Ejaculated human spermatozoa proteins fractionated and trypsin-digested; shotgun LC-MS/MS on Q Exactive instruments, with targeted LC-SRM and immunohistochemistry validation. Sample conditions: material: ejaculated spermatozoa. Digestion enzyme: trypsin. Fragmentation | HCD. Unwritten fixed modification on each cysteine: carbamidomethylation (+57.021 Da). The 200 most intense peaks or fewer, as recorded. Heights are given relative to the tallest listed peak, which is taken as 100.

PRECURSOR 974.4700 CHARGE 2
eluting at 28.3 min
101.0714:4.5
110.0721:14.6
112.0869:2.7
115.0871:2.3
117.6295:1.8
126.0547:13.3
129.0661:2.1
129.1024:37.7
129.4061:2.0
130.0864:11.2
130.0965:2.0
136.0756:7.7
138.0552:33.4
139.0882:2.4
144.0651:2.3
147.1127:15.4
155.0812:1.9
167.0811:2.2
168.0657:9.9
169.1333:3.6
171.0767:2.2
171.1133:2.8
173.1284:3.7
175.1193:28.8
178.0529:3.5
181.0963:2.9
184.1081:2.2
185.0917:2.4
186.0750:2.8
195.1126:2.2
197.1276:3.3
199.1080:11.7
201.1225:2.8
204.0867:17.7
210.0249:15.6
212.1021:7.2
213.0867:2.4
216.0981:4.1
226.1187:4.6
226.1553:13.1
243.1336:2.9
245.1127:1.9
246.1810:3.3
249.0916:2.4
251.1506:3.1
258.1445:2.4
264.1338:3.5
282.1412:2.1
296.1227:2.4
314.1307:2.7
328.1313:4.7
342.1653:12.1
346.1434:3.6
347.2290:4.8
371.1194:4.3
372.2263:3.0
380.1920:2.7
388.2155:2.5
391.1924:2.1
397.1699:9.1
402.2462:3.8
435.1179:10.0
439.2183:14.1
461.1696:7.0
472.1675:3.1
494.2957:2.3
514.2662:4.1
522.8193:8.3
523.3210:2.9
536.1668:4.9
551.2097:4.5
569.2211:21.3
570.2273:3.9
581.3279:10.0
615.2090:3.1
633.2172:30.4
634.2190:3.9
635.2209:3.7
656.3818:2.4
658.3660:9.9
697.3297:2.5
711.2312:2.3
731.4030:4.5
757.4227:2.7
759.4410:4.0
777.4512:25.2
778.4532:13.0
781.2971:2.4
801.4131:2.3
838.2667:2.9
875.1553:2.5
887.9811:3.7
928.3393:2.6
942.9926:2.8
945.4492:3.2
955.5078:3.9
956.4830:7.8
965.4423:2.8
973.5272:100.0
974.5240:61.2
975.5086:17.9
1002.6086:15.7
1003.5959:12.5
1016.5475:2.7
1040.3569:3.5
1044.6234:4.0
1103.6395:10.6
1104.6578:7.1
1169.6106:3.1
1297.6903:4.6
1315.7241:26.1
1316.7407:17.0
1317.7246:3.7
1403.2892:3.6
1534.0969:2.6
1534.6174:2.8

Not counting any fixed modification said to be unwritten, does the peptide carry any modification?
Yes, modified as follows: oxidation on M3.

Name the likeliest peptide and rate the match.
1. PTM(ox)DGDPDTPKPVSFTVK, probability 99%

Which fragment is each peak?
m/z 129.10: y1-H2O
m/z 130.09: y1-NH3
m/z 147.11: y1
m/z 171.11: a2
m/z 181.10: b2-H2O
m/z 199.11: b2
m/z 246.18: y2
m/z 328.13: b3-H2O
m/z 346.14: b3
m/z 347.23: y3
m/z 397.17: b4-CH4SO
m/z 435.12: int(M(ox)DGD)
m/z 461.17: b4
m/z 494.30: y4
m/z 569.22: b6-CH4SO
m/z 570.23: b6-CH4SO isotope
m/z 581.33: y5
m/z 615.21: b6-H2O
m/z 633.22: b6
m/z 634.22: b6 isotope
m/z 658.37: y12 2+
m/z 759.44: y7-H2O
m/z 777.45: y7
m/z 778.45: y7 isotope
m/z 781.30: b8-CH4SO
m/z 928.34: b9-H2O
m/z 1103.64: y10
m/z 1315.72: y12